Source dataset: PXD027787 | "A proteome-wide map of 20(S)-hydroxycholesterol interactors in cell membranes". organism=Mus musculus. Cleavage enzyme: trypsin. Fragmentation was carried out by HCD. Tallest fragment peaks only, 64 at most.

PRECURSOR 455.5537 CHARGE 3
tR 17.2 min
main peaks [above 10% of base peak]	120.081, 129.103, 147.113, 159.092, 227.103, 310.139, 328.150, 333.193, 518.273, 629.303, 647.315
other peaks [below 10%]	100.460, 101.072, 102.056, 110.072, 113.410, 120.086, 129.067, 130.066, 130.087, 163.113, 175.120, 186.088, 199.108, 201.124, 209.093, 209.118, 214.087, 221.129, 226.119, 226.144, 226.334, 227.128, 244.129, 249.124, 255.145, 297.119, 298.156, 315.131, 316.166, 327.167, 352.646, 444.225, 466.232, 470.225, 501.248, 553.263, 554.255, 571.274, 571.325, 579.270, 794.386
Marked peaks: y1 at 147.113, y2 at 333.193, y4 at 518.273, y5 at 647.315, y6 at 794.386, b2 at 244.129, b4 at 470.225, b5 at 571.274, y1-H2O at 129.103, y1-NH3 at 130.087, y2-NH3 at 316.166, y3-NH3 at 444.225, y4-NH3 at 501.248, y5-H2O at 629.303, b2-H2O at 226.119, b2-NH3 at 227.103, b5-H2O at 553.263, int(GQ) at 186.088, int(TF-CO) at 221.129, int(TF) at 249.124, int(EGQ-H2O) at 297.119, int(PET-H2O) at 310.139, int(EGQ) at 315.131, int(PET) at 328.150, imm. Q at 101.072, imm. E at 102.056, imm. F at 120.081, imm. W at 159.092
Candidates, best first:
- DKPETFEGQWK [0.99]
Theoretical neutral mass: 1363.6408 Da
Error: -1.1 ppm
Share of listed intensity explained: 79%
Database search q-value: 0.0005
Protein match: Methylsterol monooxygenase 1 (Msmo1, Q9CRA4)
Observed mass: 1363.639 Da
Order not shown by the fragments: D1-K2, P3-E4, G8-Q9